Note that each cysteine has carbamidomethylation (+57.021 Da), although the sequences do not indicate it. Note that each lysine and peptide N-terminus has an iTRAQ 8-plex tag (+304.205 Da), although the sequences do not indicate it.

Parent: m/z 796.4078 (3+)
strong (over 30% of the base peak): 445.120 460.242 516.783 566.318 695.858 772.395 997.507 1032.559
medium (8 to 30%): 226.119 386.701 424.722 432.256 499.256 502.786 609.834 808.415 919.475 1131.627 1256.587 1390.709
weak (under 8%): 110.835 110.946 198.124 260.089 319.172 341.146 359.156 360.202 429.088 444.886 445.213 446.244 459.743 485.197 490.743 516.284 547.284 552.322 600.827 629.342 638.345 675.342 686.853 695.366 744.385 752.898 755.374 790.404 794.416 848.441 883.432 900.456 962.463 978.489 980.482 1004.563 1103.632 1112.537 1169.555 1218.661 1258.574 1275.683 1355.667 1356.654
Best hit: REEEALVSGDPQPQDLGSR
How sure: secure
Elemental formula: C92[13C]7H163N30[15N]O37
Monoisotopic mass: 2386.2031 Da
Precursor mass error: -0.7 ppm
Bonds covered: 14 of 18
From protein: Chromobox 4 (Cbx4, A0A8I6ACN6)
Measured neutral mass: 2386.202 Da
What each peak is:
695.858,b10++
772.395,y7+
516.783,b6++
997.507,y9+
566.318,b7++
460.242,b5++
1032.559,b6+
226.119,internal PQ
432.256,y4+
499.256,y9++
609.834,b8++
1390.709,b10+
386.701,y7++
919.475,b5+
1256.587,y12+
1131.627,b7+
808.415,b12++
424.722,b4++
1169.555,y11+
547.284,y5+
319.172,y3+
490.743,y9-NH3++
686.853,b10-H2O++
341.146,internal DPQ
600.827,b8-H2O++
198.124,internal PQ-CO
1004.563,a6+
629.342,b9-H2O++
900.456,y8+
638.345,b9++
848.441,b4+
675.342,y6+
883.432,y8-NH3+
1112.537,y10+
744.385,b11++
1103.632,a7+
1275.683,b9+
790.404,prec-H2O+++
360.202,b3++
260.089,internal SGD
359.156,internal VSGD
978.489,b15++
1355.667,y13+
980.482,y9-NH3+
1218.661,b8+
755.374,y7-NH3+
1356.654,y13+ M+1

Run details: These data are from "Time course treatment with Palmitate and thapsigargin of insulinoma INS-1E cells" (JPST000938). Species of origin: Rattus rattus. Recorded for this sample: material: INS-1E insulinoma cells; strain: INS-1E. Enzyme used for proteolysis: trypsin. Fragmentation by HCD; spectra measured on LTQ Orbitrap Velos.